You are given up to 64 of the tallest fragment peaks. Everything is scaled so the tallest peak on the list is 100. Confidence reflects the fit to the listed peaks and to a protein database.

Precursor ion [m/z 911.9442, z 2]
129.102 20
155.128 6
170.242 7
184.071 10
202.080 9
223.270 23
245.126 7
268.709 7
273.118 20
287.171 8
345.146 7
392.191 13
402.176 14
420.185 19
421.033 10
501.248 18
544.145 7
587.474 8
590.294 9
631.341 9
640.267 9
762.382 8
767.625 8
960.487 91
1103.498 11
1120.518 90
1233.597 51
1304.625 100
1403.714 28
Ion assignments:
631.341,y5
762.382,y6
960.487,y8
1120.518,y9
1233.597,y10
1304.625,y11
1403.714,y12
202.080,b3
273.118,b4
420.185,b5
590.294,b7
129.102,y1-H2O
1103.498,y9-NH3
184.071,b3-H2O
402.176,b5-H2O
501.248,b6-H2O
245.126,a4
392.191,a5
Top candidate: GSGAFVAIC(cam)PTMNQIEK
ID confidence: confident, 99%
Modifications: carbamidomethylation on C9 | Molecular formula: C78H127N21O25S2 | Theoretical neutral mass: 1821.8753 Da | Share of listed intensity explained: 84% | Bonds covered: 9 of 16 | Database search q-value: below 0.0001 | Protein's organism: Nitrososphaera viennensis | Measured neutral mass: 1821.874 Da

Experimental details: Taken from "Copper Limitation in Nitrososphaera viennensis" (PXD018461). The sample material stems from Nitrososphaera viennensis EN76. The sample: strain: EN76; material: cells; treatment: copper limitation (TETA chelator); time: 13 days; extract: TRIzol protein extract. The proteins had been digested by trypsin. Data acquired on Q Exactive Plus. Fragment m/z values are singly charged equivalents where a charge could be assigned, and as recorded otherwise.